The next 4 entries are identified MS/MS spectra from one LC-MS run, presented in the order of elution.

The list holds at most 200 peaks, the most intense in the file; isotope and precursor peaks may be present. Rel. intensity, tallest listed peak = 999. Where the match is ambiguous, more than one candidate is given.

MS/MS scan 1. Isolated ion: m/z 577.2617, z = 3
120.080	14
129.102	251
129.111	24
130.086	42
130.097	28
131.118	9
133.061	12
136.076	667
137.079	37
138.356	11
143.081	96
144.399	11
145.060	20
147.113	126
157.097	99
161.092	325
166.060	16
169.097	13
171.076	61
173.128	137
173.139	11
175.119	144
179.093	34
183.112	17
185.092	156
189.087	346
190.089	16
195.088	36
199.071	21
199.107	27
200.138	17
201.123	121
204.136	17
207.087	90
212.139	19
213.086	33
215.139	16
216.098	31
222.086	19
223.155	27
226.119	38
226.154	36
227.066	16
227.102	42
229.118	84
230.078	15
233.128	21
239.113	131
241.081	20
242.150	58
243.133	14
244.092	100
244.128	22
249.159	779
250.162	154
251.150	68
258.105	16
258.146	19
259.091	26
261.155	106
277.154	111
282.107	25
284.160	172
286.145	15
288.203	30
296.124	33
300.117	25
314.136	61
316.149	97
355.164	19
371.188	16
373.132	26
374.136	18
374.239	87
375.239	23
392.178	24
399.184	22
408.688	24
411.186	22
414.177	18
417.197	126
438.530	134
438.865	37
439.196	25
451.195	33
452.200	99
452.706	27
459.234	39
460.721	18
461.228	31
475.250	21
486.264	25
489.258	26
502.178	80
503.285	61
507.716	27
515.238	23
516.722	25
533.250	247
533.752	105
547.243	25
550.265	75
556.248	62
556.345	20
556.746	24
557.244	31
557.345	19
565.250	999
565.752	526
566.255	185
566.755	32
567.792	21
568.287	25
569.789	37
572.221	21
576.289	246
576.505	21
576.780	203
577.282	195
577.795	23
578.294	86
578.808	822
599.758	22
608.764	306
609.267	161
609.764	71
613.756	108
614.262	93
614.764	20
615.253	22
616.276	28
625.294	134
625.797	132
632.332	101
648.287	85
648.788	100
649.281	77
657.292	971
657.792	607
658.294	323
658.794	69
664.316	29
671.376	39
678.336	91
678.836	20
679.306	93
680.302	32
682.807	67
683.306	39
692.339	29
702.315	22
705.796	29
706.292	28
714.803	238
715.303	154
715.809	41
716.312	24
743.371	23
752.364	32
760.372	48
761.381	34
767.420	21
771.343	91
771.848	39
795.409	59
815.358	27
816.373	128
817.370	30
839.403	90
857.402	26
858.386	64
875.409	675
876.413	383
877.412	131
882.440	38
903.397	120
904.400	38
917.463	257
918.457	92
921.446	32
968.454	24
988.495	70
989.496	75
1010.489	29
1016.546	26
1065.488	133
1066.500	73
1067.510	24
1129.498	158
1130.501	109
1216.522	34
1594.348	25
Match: TSIDPSPESHEVM[Oxidation]ER
Probability correct: 99%
Competing matches: none found
Protein's organism: Homo sapiens | Residues the ladder does not order: T1-S2, M13-E14
What each peak is: internal-PS-CO 157.097, a2 161.092, b2-H2O 171.076, internal-SI-CO 173.128, y1 175.119, internal-SI-H2O 183.112, internal-PS 185.092, b2 189.087, b2 isotope 190.089, internal-PE-CO 199.107, internal-SI 201.123, internal-DP 213.086, internal-PE 227.102, internal-ID 229.118, internal-DPS-H2O 282.107, b3-H2O 284.160, internal-SPE-H2O 296.124, internal-DPS 300.117, internal-SPE 314.136, internal-SID 316.149, b4-H2O 399.184, y6++ 408.688, internal-PSPE 411.186, b4 417.197, y3 451.195, y7++ 452.200, y4-CH4SO 486.264, y8-H2O++ 507.716, y8++ 516.722, y9-CH4SO++ 533.250, y9-CH4SO++ isotope 533.752, y4 550.265, y9-H2O++ 556.248, y9-H2O++ isotope 556.746, y9-H2O++ 2nd isotope 557.244, y9++ 565.250, y9++ isotope 565.752, y9++ 2nd isotope 566.255, y9++ 3rd isotope 566.755, y10-H2O++ 599.758, y10++ 608.764, y10++ isotope 609.267, y10++ 2nd isotope 609.764, y11-CH4SO++ 625.294, y11-CH4SO++ isotope 625.797, y11-H2O++ 648.287, y11-H2O++ isotope 648.788, y11++ 657.292, y11++ isotope 657.792, y11++ 2nd isotope 658.294, y11++ 3rd isotope 658.794, y5 679.306, y12-CH4SO++ 682.807, y12-CH4SO++ isotope 683.306, y12-H2O++ 705.796, y12-H2O++ isotope 706.292, y12++ 714.803, y12++ isotope 715.303, y12++ 2nd isotope 715.809, y12++ 3rd isotope 716.312, y6-CH4SO 752.364, y13++ 771.343, y13++ isotope 771.848, y6 816.373, y6 isotope 817.370, y7-CH4SO 839.403, y7 903.397, y7 isotope 904.400, y9-CH4SO 1065.488, y9-CH4SO isotope 1066.500, y9-CH4SO 2nd isotope 1067.510, y9 1129.498, y9 isotope 1130.501, y10 1216.522

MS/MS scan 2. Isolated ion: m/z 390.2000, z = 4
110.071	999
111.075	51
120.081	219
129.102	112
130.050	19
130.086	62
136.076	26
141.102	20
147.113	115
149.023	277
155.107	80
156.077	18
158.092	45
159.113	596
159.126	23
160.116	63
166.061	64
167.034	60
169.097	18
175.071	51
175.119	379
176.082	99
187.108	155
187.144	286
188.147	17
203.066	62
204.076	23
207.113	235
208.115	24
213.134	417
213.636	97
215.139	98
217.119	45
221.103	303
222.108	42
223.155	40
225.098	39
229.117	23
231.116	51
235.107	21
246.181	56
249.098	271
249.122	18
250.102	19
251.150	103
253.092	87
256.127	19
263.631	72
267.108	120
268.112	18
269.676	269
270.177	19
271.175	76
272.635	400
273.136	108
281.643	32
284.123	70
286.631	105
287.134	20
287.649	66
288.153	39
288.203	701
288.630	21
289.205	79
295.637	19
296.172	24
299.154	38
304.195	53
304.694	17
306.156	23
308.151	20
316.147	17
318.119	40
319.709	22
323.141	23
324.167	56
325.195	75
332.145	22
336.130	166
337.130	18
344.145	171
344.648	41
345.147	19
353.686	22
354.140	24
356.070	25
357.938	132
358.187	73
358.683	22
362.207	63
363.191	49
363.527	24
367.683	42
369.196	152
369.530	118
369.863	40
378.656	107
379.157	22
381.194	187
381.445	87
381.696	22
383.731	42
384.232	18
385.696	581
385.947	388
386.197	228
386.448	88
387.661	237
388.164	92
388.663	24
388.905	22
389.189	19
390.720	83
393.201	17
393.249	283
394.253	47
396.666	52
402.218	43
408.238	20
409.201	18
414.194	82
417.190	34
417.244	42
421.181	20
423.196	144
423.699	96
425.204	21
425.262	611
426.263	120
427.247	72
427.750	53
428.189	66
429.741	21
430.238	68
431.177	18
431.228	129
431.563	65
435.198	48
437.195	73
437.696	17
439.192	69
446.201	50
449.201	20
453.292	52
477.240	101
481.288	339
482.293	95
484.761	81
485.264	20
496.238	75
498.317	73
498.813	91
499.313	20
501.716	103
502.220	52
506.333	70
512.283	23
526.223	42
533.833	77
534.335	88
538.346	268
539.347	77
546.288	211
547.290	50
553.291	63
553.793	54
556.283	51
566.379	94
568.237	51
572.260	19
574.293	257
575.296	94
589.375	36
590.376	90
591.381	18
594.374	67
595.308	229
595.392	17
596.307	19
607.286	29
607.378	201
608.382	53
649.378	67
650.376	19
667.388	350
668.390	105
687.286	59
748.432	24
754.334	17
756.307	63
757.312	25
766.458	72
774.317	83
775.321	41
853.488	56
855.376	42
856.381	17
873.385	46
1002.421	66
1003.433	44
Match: EHSVHDSVELHLR
Probability correct: 99%
Competing matches: none found
Protein's organism: Homo sapiens | Residues the ladder does not order: none
What each peak is: imm(H) 110.071, imm(H) isotope 111.075, y1-NH3 158.092, internal-SV-CO 159.113, internal-SV-CO isotope 160.116, internal-SV-H2O 169.097, internal-DS-CO 175.071, y1 175.119, internal-SV 187.108, internal-DS 203.066, y3++ 213.134, y3++ isotope 213.636, internal-LH-CO 223.155, internal-HS 225.098, internal-VE 229.117, b2-H2O 249.098, b2-H2O isotope 250.102, internal-LH 251.150, internal-HD 253.092, b2 267.108, b2 isotope 268.112, y4++ 269.676, y4++ isotope 270.177, y2-NH3 271.175, b5-H2O++ 286.631, b5-H2O++ isotope 287.134, y2 288.203, y2 isotope 289.205, b5++ 295.637, internal-HSV-H2O 306.156, internal-SVE 316.147, internal-HSV 324.167, y5-H2O++ 325.195, b3-H2O 336.130, b3-H2O isotope 337.130, b6-H2O++ 344.145, b6-H2O++ isotope 344.648, b6-H2O++ 2nd isotope 345.147, b3 354.140, y12++++ 357.938, y12++++ isotope 358.187, y9+++ 369.196, y9+++ isotope 369.530, y9+++ 2nd isotope 369.863, y6++ 383.731, y6++ isotope 384.232, precursor-H2O++++ 385.696, precursor-NH3++++ 385.947, precursor-NH3++++ isotope 386.197, precursor-NH3++++ 2nd isotope 386.448, b7-H2O++ 387.661, b7-H2O++ isotope 388.164, b7-H2O++ 2nd isotope 388.663, b7++ 396.666, y10+++ 402.218, y3-NH3 408.238, y3 425.262, y3 isotope 426.263, y7++ 427.247, y7++ isotope 427.750, internal-DSVE 431.177, y11+++ 431.228, y11+++ isotope 431.563, b4-H2O 435.198, b8-H2O++ 437.195, b8-H2O++ isotope 437.696, internal-SVHD 439.192, b8++ 446.201, y8++ 484.761, y8++ isotope 485.264, b9-H2O++ 501.716, b9-H2O++ isotope 502.220, y4 538.346, y4 isotope 539.347, y9++ 553.291, y9++ isotope 553.793, b5-H2O 572.260, y5-H2O 649.378, y5-H2O isotope 650.376, y5 667.388, y5 isotope 668.390, b6-H2O 687.286, y6 766.458, b7-H2O 774.317, b7-H2O isotope 775.321, y7 853.488, b8-H2O 873.385, b9-H2O 1002.421, b9-H2O isotope 1003.433
Probable second peptide in the scan: RLPNLPSQSR [z=3] - y4 477.240, b4 481.288, y5 574.293, b5 594.374

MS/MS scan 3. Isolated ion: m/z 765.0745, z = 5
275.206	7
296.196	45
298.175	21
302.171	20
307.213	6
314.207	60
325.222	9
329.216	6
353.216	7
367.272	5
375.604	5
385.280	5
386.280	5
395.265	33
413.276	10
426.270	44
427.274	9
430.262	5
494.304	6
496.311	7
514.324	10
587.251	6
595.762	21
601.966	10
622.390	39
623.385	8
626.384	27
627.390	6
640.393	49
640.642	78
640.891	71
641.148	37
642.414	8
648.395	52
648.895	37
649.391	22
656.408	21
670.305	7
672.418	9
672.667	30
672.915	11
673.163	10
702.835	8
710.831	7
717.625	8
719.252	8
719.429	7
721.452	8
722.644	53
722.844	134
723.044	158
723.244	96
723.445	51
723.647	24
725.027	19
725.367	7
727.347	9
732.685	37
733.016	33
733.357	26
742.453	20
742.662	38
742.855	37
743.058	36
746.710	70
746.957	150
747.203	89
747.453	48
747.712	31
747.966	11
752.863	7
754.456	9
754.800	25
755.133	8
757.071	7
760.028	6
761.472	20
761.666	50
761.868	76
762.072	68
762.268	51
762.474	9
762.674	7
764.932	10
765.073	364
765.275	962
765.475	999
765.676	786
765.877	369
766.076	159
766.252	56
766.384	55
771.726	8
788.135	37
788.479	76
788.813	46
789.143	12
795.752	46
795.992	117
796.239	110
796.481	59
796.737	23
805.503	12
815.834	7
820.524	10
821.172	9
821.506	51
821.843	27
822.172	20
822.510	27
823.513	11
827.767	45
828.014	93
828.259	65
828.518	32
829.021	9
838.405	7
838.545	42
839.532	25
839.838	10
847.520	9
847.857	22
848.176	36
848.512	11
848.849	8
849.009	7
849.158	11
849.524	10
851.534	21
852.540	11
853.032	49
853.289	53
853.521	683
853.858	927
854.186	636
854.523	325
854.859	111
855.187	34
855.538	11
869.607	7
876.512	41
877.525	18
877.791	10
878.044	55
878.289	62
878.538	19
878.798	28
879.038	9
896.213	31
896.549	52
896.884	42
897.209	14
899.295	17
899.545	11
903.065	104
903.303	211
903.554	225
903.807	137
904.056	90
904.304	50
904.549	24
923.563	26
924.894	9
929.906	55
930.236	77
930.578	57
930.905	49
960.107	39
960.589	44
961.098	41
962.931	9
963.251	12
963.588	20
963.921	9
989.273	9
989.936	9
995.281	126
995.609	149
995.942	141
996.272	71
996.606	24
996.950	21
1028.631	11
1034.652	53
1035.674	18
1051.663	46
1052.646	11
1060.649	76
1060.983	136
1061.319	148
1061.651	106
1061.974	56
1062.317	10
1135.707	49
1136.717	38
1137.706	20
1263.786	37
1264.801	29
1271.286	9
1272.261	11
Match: LVTVTKPVPVTKPVTVSRPIVVSKPVTVSRPIAISR
Probability correct: 90%
Competing matches: none found
Protein's organism: Homo sapiens | Residues the ladder does not order: P7-V8, S17-R18, P19-V21, V22-K24, P25-V28, S29-R30, P31-R36
What each peak is: b3-H2O 296.196, internal-PVT 298.175, internal-TVT 302.171, b3 314.207, internal-KPV 325.222, internal-VTK 329.216, a4 385.280, b4-H2O 395.265, b4 413.276, internal-VTKP 426.270, internal-VTKP isotope 427.274, b5-H2O 496.311, b5 514.324, internal-PVPVTK 622.390, y18+++ 640.393, b6 642.414, y12++ 648.395, y12++ isotope 648.895, y12++ 2nd isotope 649.391, y6 656.408, b13-NH3++ 672.418, b13-NH3++ isotope 672.915, y20+++ 721.452, y34^5 722.644, y34^5 isotope 722.844, y34^5 2nd isotope 723.044, y34^5 3rd isotope 723.244, y35^5 742.453, y14-H2O++ 746.957, y14-H2O++ isotope 747.453, y21+++ 754.456, precursor-H2O^5 761.472, precursor-NH3^5 761.666, precursor-NH3^5 isotope 761.868, precursor-NH3^5 2nd isotope 762.072, precursor-NH3^5 3rd isotope 762.268, precursor^5 765.073, precursor^5 isotope 765.275, precursor^5 2nd isotope 765.475, precursor^5 3rd isotope 765.676, y22+++ 788.135, y15-H2O++ 796.481, y15++ 805.503, b8-H2O 820.524, y23+++ 821.172, b8-NH3 821.506, b8-NH3 isotope 822.510, b8-NH3 2nd isotope 823.513, b8 838.545, y24+++ 853.521, y24+++ isotope 853.858, y24+++ 2nd isotope 854.186, y24+++ 3rd isotope 854.523, y25+++ 896.213, y25+++ isotope 896.549, y25+++ 2nd isotope 896.884, y8 899.545, y17-NH3++ 903.065, y26+++ 929.906, y26+++ isotope 930.236, y26+++ 2nd isotope 930.578, y26+++ 3rd isotope 930.905, y18++ 960.107, y27+++ 962.931, y28+++ 995.281, y28+++ isotope 995.609, y28+++ 2nd isotope 995.942, y28+++ 3rd isotope 996.272, b10 1034.652, y30+++ 1060.649, y30+++ isotope 1060.983, y30+++ 2nd isotope 1061.319, y30+++ 3rd isotope 1061.651, b11 1135.707, b11 isotope 1136.717, b12 1263.786, y24-NH3++ 1271.286

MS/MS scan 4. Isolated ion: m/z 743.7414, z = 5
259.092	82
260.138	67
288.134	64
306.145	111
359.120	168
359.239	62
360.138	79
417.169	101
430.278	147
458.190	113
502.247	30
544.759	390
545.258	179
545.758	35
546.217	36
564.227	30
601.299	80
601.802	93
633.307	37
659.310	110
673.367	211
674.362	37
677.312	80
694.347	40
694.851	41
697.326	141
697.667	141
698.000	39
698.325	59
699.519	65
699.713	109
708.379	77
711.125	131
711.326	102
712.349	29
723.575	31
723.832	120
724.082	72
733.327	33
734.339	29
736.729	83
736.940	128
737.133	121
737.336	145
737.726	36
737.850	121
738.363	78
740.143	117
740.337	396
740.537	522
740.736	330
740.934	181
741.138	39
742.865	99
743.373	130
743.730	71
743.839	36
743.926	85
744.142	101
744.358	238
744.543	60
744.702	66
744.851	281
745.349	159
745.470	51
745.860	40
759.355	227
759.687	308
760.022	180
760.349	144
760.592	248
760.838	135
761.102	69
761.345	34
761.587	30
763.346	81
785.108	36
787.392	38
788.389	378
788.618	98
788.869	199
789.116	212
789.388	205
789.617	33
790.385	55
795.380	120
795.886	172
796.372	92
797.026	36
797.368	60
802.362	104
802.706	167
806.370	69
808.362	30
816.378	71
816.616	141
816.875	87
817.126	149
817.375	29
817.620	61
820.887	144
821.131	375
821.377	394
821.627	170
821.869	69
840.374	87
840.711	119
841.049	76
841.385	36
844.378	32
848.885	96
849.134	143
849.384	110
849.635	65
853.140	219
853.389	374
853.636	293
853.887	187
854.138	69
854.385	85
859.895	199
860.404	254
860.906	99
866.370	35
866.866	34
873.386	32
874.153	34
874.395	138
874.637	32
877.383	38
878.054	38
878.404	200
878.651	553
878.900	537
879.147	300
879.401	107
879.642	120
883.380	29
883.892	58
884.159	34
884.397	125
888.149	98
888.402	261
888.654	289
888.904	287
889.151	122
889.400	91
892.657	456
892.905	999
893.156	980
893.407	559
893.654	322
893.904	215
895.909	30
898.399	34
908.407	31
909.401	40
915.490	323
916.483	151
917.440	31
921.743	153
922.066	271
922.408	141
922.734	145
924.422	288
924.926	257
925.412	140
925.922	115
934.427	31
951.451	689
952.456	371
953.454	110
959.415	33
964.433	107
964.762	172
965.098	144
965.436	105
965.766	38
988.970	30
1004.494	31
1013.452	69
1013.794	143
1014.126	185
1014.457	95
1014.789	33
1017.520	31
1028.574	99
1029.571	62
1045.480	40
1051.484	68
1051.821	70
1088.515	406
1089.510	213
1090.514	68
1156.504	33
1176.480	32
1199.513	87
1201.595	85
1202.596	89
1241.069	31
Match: FGTEELFKDENEGENKEEDSSVIHYDNEAIAR
Probability correct: 99%
Competing matches: none found
Protein's organism: Homo sapiens | Residues the ladder does not order: F1-T3, D19-S20, S21-V22, N27-E28, I30-R32
What each peak is: b3-H2O 288.134, b3 306.145, internal-DEN 359.120, y3 359.239, internal-TEE 360.138, b4-H2O 417.169, y4 430.278, y9++ 544.759, y9++ isotope 545.258, y9++ 2nd isotope 545.758, b5-H2O 546.217, b5 564.227, y10++ 601.299, y10++ isotope 601.802, y17+++ 659.310, y6 673.367, b6 677.312, y12++ 694.347, y12++ isotope 694.851, y18+++ 697.326, b12-H2O++ 711.326, precursor-H2O^5 740.143, y19+++ 740.337, y20+++ 759.355, y20+++ isotope 759.687, y20+++ 2nd isotope 760.022, y20+++ 3rd isotope 760.349, y7 788.389, y14++ 795.380, y14++ isotope 795.886, y21+++ 802.362, b7-H2O 806.370, y22+++ 840.374, y22+++ isotope 840.711, y22+++ 2nd isotope 841.049, y22+++ 3rd isotope 841.385, y15++ 859.895, y15++ isotope 860.404, y15++ 2nd isotope 860.906, y23+++ 883.380, y24+++ 921.743, y16++ 924.422, y16++ isotope 924.926, b16-H2O++ 925.412, b16++ 934.427, y8 951.451, y8 isotope 952.456, y8 2nd isotope 953.454, y25+++ 964.433, y25+++ isotope 964.762, y25+++ 2nd isotope 965.098, y25+++ 3rd isotope 965.436, y26+++ 1013.452, y26+++ isotope 1013.794, y26+++ 2nd isotope 1014.126, y26+++ 3rd isotope 1014.457, y18++ 1045.480, y9 1088.515, y9 isotope 1089.510, y9 2nd isotope 1090.514, b21-NH3++ 1199.513, y10 1201.595, y10 isotope 1202.596

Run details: Organism: Homo sapiens. Sample details: method: label-free. Protein digestion was performed with trypsin. Precursors were fragmented using HCD.